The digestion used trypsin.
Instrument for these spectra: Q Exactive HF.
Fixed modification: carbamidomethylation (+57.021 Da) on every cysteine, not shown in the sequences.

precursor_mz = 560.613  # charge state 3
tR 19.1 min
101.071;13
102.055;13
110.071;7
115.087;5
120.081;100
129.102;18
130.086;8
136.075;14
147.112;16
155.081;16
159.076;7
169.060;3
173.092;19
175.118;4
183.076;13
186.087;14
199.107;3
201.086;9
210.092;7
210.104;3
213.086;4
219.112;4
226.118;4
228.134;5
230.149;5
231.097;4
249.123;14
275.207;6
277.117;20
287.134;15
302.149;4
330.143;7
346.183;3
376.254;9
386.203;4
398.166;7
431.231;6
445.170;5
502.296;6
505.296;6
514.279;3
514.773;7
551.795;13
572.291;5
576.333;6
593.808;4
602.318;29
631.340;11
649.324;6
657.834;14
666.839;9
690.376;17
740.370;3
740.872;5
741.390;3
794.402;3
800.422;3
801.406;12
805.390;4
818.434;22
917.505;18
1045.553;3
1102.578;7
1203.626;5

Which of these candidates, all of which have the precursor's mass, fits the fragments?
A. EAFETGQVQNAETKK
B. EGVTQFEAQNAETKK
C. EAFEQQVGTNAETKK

Answer A: EAFETGQVQNAETKK. The b and y ions that match come to 16 for A, 7 for B and 11 for C.

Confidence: 0.99
Assignments: 101.071 -> imm(Q); 102.055 -> a_1; 120.081 -> imm(F); 129.102 -> y_1-H2O; 130.086 -> y_1-NH3; 147.112 -> y_1; 159.076 -> internal TG; 173.092 -> a_2; 183.076 -> b_2-H2O; 186.087 -> internal GQ; 201.086 -> b_2; 213.086 -> internal ET-H2O; 219.112 -> internal AF; 228.134 -> internal QV; 230.149 -> internal TK; 231.097 -> internal ET; 249.123 -> internal FE-CO; 275.207 -> y_2; 277.117 -> internal FE; 287.134 -> internal TGQ; 330.143 -> b_3-H2O; 376.254 -> y_3; 386.203 -> internal TGQV; 505.296 -> y_4; 514.279 -> y_9-H2O++; 514.773 -> y_9-NH3++; 551.795 -> y_10++; 576.333 -> y_5; 593.808 -> y_11-NH3++; 602.318 -> y_11++; 657.834 -> y_12-H2O++; 666.839 -> y_12++; 690.376 -> y_6; 740.370 -> y_13++; 740.872 -> y_13++ isotope; 800.422 -> y_7-H2O; 801.406 -> y_7-NH3; 818.434 -> y_7; 917.505 -> y_8; 1045.553 -> y_9; 1102.578 -> y_10; 1203.626 -> y_11